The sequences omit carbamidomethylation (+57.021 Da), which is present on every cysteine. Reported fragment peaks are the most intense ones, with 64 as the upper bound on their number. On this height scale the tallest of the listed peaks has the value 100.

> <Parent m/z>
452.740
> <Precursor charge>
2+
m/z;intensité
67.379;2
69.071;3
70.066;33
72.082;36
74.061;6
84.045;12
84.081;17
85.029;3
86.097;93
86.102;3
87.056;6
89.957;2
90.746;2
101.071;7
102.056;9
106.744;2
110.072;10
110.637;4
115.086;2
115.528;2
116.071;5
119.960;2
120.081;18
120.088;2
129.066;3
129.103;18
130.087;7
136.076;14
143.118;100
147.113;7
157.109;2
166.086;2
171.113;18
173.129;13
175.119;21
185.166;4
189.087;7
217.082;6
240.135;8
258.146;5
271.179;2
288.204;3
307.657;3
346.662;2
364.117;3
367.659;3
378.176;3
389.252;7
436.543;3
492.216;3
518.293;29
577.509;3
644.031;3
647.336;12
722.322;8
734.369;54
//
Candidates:
1. GLSEETIR (confidence 0.99)
Chemical formula: C37H65N11O15
Intensity explained: 60%
Bond coverage: 6 of 7
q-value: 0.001
Residues whose order the peaks leave open: G1-L2
Labelled peaks: Imm-T 74.061 | Imm-E-18 84.045 | Imm-L/I 86.097 | Imm-E 102.056 | a2 143.118 | y1-18 157.109 | b2 171.113 | y1 175.119 | internal SE-28 189.087 | internal SE 217.082 | b3-18 240.135 | b3 258.146 | y2-17 271.179 | y2 288.204 | y3 389.252 | y4 518.293 | y5 647.336 | y6 734.369

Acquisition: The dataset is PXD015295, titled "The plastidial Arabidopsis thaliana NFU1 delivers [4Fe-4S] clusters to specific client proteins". The origin of the sample is Arabidopsis thaliana. Conditions of this sample: material: seedlings; time: 14 days; extract: anti-GFP co-immunoprecipitate. The enzyme used for digestion was trypsin. The peptides were measured on Q Exactive. Peaks come from MaxQuant's processed lists, in which most multiply charged fragments are given as 1+.